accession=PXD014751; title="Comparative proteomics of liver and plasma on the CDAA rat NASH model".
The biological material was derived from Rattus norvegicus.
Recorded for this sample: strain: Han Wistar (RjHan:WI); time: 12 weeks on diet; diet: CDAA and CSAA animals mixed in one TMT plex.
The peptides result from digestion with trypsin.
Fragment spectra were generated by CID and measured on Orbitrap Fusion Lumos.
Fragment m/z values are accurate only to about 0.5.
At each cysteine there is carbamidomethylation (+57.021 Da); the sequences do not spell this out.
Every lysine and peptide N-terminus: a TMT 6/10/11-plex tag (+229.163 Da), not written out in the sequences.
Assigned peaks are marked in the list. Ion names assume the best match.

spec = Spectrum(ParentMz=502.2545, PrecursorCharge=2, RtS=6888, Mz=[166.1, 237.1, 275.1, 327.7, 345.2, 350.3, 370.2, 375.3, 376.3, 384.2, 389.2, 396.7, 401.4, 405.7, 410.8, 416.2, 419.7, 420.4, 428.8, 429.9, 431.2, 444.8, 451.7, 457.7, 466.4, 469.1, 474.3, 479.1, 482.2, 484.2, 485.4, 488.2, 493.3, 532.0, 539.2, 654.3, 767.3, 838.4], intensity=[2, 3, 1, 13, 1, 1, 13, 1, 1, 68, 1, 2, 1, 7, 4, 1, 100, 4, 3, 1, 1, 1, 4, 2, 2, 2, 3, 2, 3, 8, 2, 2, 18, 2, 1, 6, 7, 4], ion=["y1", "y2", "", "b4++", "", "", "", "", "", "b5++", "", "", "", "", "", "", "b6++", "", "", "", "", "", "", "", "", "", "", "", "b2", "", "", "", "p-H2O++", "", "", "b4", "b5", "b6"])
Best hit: DHGDLAF
Est. probability: 99%
PTMs: only the fixed ones
Monoisotopic mass: 1002.4973 Da
Mass error: -2.9 ppm
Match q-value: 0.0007
Measured neutral mass: 1002.494 Da